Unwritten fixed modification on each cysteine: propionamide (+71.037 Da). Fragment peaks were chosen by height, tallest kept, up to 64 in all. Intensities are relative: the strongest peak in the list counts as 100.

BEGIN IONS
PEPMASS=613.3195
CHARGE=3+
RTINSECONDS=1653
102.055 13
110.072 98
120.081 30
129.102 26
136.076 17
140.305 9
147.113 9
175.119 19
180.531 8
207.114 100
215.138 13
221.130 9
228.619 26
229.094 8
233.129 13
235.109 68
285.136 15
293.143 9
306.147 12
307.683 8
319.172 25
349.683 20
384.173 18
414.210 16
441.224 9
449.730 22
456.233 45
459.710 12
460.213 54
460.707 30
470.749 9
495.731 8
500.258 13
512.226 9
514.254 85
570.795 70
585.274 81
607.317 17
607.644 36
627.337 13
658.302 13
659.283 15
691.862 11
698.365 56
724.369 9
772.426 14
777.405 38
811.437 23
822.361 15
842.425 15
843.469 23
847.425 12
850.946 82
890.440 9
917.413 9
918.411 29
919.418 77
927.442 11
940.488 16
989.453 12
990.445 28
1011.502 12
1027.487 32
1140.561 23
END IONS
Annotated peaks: y1 at 175.119 | y3 at 319.172 | y4 at 456.233 | y4++ at 228.619 | y5 at 585.274 | y5++ at 293.143 | y6 at 698.365 | y6++ at 349.683 | y7 at 811.437 | y8 at 940.488 | y8++ at 470.749 | y9 at 1011.502 | y14++ at 777.405 | y15++ at 850.946 | b2 at 285.136 | b7++ at 414.210 | b8++ at 449.730 | b9 at 1027.487 | b9++ at 514.254 | b10 at 1140.561 | b10++ at 570.795 | b11++ at 627.337 | b12++ at 691.862 | y15-NH3++ at 842.425 | b8-NH3++ at 441.224 | precursor-H2O+++ at 607.317 | precursor-NH3+++ at 607.644 | Imm-E at 102.055 | Imm-H at 110.072 | Imm-F at 120.081
First choice: HFDRTGLAELIEHGSR
Probability: 99%
Other possibilities: none in contention
Modifications: none | Theoretical neutral mass: 1836.9231 Da | Mass error: +7.4 ppm | Backbone bonds with an ion: 10 of 15 | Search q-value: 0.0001

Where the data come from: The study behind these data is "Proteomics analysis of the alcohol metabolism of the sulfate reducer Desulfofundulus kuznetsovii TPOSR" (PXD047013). The material is from Desulfofundulus sp. TPOSR. Sample details: strain: TPOSR (DSM 110707); genome: GCF_011393055.1; material: cells; treatment: lactate (20 mM) as electron donor; time: mid-exponential phase. Proteins were cut into peptides with trypsin. Setup: Orbitrap Exploris 480, HCD.